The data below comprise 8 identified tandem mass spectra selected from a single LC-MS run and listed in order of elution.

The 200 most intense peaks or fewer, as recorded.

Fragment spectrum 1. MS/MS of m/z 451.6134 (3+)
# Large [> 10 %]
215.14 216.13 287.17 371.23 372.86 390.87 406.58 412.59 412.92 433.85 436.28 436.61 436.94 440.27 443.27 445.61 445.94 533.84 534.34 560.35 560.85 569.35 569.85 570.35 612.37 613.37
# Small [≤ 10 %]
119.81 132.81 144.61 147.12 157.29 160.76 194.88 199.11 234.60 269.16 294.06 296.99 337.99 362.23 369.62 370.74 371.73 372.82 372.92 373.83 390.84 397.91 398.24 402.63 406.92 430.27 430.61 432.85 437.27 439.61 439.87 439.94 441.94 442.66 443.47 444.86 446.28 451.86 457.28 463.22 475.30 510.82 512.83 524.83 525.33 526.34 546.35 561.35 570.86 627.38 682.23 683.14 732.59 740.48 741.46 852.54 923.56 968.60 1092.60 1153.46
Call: SKAPTKKPKATPV (fairly confident)
Assigned peaks:
mz,ion
199.11,b2-NH3
215.14,y2
216.13,b2
269.16,b3-H2O
287.17,b3
362.23,b7-H2O++
370.74,y7++
371.23,b7++
371.73,b7++ iso1
398.24,internal KAPT
445.61,p-H2O+++
445.94,p-H2O+++ iso1
446.28,p-H2O+++ iso2
524.83,y10-H2O++
525.33,y10-H2O++ iso1
533.84,y10++
534.34,y10++ iso1
560.35,y11-H2O++
560.85,y11-H2O++ iso1
561.35,y11-H2O++ iso2
569.35,y11++
569.85,y11++ iso1
570.35,y11++ iso2
570.86,y11++ iso3
612.37,y6
741.46,b7

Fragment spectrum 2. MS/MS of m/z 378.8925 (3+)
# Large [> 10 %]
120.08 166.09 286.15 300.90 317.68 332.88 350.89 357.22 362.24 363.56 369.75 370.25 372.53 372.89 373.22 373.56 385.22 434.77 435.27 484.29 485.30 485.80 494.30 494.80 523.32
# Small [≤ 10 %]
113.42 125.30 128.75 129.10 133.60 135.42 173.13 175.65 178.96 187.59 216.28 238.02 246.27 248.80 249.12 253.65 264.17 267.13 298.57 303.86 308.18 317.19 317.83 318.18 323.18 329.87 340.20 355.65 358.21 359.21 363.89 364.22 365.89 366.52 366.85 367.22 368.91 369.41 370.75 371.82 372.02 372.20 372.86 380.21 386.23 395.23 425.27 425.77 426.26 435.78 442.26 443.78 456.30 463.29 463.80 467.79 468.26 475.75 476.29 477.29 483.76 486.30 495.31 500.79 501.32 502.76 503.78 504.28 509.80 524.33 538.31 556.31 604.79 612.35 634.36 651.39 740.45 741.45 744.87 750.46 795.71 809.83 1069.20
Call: REVVQKKTF (confident)
Assigned peaks:
mz,ion
120.08,imm F
166.09,y1
249.12,y2-H2O
253.65,y4-NH3++
267.13,y2
286.15,b2
317.19,y5-H2O++
317.68,y5-NH3++
318.18,y5-NH3++ iso1
357.22,a3
367.22,y6-NH3++
372.89,p-H2O+++
373.22,p-NH3+++
373.56,p-NH3+++ iso1
385.22,b3
386.23,b3 iso1
395.23,y3
425.27,y7++
425.77,y7++ iso1
426.26,b7-NH3++
434.77,b7++
435.27,b7++ iso1
435.78,b7++ iso2
476.29,b8-H2O++
484.29,b4
485.30,b8++
485.80,b8++ iso1
486.30,b8++ iso2
523.32,y4
524.33,y4 iso1
612.35,b5
634.36,y5-NH3
651.39,y5
740.45,b6
741.45,b6 iso1
750.46,y6

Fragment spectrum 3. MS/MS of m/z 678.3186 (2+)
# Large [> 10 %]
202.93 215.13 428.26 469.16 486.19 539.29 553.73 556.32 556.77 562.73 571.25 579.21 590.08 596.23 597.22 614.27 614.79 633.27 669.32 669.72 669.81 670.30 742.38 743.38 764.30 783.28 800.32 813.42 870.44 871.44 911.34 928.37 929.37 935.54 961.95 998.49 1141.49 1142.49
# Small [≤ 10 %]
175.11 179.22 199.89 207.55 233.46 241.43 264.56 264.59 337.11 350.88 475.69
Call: GADNQGAGEQGRPV (confident)
Assigned peaks:
mz,ion
215.13,y2
428.26,y4
469.16,b5-NH3
486.19,b5
539.29,y5-NH3
556.32,y5
556.77,y11++
562.73,b12-NH3++
571.25,b12++
596.23,b7-H2O
597.22,b7-NH3
669.32,p-H2O++
669.81,p-NH3++
742.38,y7
743.38,y7 iso1
783.28,b9-NH3
800.32,b9
813.42,y8
870.44,y9
871.44,y9 iso1
911.34,b10-NH3
928.37,b10
929.37,b10 iso1
998.49,y10
1141.49,b12
1142.49,b12 iso1

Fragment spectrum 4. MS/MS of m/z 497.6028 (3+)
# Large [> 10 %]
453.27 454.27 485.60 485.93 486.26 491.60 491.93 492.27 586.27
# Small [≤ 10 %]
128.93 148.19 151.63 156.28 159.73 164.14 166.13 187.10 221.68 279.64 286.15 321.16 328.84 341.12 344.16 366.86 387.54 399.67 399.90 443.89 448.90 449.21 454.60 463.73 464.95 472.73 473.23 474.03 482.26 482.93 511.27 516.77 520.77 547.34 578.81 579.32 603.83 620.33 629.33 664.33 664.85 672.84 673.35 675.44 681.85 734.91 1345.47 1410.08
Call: REYHTEKLVTSK (confident)
Assigned peaks:
mz,ion
286.15,b2
344.16,b5++
399.67,b6-H2O++
449.21,b3
453.27,y8++
463.73,b7-H2O++
472.73,b7++
473.23,b7++ iso1
491.60,p-H2O+++
491.93,p-H2O+++ iso1
492.27,p-H2O+++ iso2
520.77,b8-NH3++
547.34,y5
578.81,b9++
586.27,b4
620.33,b10-H2O++
629.33,b10++
664.33,b11-NH3++
672.84,b11++
675.44,y6

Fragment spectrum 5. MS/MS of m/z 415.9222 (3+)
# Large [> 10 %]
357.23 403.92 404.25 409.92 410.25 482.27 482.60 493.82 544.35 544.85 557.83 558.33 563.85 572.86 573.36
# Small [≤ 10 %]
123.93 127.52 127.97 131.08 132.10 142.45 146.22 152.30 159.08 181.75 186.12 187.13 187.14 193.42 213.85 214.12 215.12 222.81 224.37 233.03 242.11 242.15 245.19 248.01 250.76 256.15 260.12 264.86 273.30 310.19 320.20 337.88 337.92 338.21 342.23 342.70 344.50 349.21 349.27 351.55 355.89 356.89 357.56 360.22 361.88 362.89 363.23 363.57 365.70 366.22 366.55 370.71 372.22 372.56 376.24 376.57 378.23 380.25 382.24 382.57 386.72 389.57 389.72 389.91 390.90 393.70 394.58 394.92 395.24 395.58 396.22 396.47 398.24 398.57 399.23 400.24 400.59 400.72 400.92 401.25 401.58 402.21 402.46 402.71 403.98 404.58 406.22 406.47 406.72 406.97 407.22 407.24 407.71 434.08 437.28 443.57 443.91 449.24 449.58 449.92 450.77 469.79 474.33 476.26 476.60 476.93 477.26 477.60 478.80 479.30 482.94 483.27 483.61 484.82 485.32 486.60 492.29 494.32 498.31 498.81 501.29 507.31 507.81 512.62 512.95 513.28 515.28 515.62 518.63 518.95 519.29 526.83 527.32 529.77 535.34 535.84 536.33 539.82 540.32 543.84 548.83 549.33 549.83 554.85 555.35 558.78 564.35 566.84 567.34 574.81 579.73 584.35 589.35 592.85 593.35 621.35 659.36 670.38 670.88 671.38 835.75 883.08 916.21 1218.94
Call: TGTLRKDKTLL (confident)
Assigned peaks:
mz,ion
131.08,a2
132.10,y1
159.08,b2
242.11,b3-H2O
245.19,y2
256.15,b5-H2O++
260.12,b3
320.20,b6-H2O++
363.23,y9+++
363.57,y9+++ iso1
372.22,internal KDK
382.24,y10+++
382.57,y10+++ iso1
386.72,b7++
409.92,p-H2O+++
410.25,p-H2O+++ iso1
437.28,y7++
450.77,b8++
474.33,y4
484.82,y8-H2O++
492.29,b9-H2O++
493.82,y8++
494.32,y8++ iso1
501.29,b9++
535.34,y9-H2O++
535.84,y9-NH3++
544.35,y9++
544.85,y9++ iso1
548.83,b10-H2O++
549.33,b10-H2O++ iso1
549.83,b10-H2O++ iso2
557.83,b10++
558.33,b10++ iso1
563.85,y10-H2O++
564.35,y10-H2O++ iso1
572.86,y10++
573.36,y10++ iso1
589.35,y5

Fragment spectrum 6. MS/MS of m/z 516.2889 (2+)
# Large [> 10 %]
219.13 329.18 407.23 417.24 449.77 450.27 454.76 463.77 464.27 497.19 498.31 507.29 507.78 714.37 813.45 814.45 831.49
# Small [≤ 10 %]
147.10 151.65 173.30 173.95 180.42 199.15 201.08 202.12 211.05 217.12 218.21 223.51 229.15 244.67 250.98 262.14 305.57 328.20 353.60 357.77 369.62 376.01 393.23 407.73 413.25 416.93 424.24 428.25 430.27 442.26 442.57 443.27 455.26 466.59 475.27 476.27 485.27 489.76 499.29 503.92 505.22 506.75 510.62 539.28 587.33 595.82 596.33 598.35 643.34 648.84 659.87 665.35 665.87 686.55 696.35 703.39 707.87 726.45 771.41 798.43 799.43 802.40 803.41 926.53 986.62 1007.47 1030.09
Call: AEKLGGSAVIS (confident)
Assigned peaks:
mz,ion
201.08,b2
219.13,y2
329.18,b3
407.23,b9++
407.73,b9++ iso1
442.26,b4
454.76,b10-H2O++
455.26,b10-H2O++ iso1
463.77,b10++
464.27,b10++ iso1
476.27,y5
499.29,b5
507.29,p-H2O++
507.78,p-NH3++
539.28,b6-NH3
643.34,b7
703.39,y8
813.45,b9
814.45,b9 iso1
831.49,y9
926.53,b10

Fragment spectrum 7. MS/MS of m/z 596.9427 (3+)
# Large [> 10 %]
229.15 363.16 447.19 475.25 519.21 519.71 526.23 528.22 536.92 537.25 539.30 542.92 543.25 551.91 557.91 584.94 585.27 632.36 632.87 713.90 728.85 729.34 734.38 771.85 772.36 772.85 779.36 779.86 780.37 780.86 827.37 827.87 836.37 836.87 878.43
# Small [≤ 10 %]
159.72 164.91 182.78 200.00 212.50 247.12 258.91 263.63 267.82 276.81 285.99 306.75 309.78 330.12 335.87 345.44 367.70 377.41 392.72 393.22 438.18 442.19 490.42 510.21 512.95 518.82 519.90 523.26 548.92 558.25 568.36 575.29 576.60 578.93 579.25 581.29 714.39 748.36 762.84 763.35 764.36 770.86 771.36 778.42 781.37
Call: SGTSSDRGYGSPRYAEV (fairly confident)
Assigned peaks:
mz,ion
367.70,y6++
447.19,b9-H2O++
519.21,b11-H2O++
519.71,b11-H2O++ iso1
728.85,y13++
734.38,y6
763.35,b15-NH3++
771.85,b15++
772.36,y14++
827.37,b16-H2O++
827.87,b16-H2O++ iso1
836.37,b16++
836.87,b16++ iso1
878.43,y8

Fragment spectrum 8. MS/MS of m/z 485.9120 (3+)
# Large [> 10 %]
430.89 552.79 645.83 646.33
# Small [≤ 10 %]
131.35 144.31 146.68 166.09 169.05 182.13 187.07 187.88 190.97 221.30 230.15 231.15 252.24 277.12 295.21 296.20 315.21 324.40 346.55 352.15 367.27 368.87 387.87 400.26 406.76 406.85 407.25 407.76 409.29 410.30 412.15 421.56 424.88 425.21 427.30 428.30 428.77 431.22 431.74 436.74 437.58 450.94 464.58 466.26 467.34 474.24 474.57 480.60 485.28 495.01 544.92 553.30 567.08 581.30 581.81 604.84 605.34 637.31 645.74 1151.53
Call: KLGHPDTLNQGEF (fairly confident)
Assigned peaks:
mz,ion
166.09,y1
187.07,internal GE
277.12,y2-H2O
352.15,y3
431.74,b8++
552.79,b10++
553.30,b10++ iso1
581.30,b11++
581.81,b11++ iso1
637.31,b12-NH3++
645.83,b12++
646.33,b12++ iso1

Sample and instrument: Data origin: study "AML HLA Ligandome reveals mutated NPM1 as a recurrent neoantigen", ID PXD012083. Sample species: Homo sapiens. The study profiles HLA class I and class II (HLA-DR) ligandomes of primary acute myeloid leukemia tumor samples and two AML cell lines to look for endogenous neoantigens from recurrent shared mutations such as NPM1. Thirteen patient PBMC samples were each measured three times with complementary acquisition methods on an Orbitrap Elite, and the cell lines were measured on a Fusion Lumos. Experimental condition: material: peripheral blood mononuclear cells; clinical group: acute myeloid leukemia; extract: HLA-bound peptides (immunoprecipitation). Was there a digestion step? No, the peptides were measured without protease treatment. Fragmentation mode: CID.